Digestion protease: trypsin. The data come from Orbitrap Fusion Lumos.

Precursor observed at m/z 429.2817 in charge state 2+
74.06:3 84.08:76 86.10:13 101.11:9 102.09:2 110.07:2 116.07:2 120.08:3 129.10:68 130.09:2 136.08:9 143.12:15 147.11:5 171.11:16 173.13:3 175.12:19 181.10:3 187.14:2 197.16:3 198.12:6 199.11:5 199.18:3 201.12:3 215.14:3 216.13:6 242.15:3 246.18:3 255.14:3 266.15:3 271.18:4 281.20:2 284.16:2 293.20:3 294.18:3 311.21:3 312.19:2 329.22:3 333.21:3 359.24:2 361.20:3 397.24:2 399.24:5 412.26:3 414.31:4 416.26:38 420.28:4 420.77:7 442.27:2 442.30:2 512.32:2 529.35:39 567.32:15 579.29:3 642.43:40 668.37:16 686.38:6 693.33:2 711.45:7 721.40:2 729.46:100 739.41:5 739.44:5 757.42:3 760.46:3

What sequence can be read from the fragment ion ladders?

The precursor sits at m/z 429.2817 with charge 2+, so the neutral mass is 856.549 Da.

y ions: C-terminus first, starting mass water plus a proton (19.018):
y1 175.12: +156.10 = R
y3 359.24: +184.12 = a gap that may be A + L/I (this step gives no order)
y4 416.26: +57.02 = G
y5 529.35: +113.09 = L/I
y6 642.43: +113.08 = L/I
y7 729.46: +87.03 = S
Last y -> MH+ (whole peptide): 128.10 = K

Series: b; read from: N-terminus; start: a proton (1.007):
b2 216.13: +215.12 = a gap that may be K + S (this step gives no order)
b3 329.22: +113.09 = L/I
b4 442.30: +113.08 = L/I

The steps fix KSLLG[184.12 Da]R, where a mass stands for residues that they leave open. Any L could be I.

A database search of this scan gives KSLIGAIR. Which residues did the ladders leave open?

AI accounts for the 184.12 gap (calc. 184.121).
The peptide's calculated mass is 856.549 Da.

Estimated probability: 0.99
Assignments: {"175.12": "y1+", "359.24": "y3+", "416.26": "y4+", "529.35": "y5+", "642.43": "y6+", "729.46": "y7+", "216.13": "b2+", "329.22": "b3+", "442.30": "b4+", "271.18": "y2-NH3+", "399.24": "y4-NH3+", "512.32": "y5-NH3+", "711.45": "y7-H2O+", "198.12": "b2-H2O+", "199.11": "b2-NH3+", "311.21": "b3-H2O+", "312.19": "b3-NH3+", "101.11": "a1+", "414.31": "a4+", "420.28": "prec-H2O++", "420.77": "prec-NH3++", "143.12": "int. IG-CO", "171.11": "int. IG", "173.13": "int. SL-CO", "201.12": "int. SL", "242.15": "int. IGA", "84.08": "imm K-NH3", "86.10": "imm L/I"}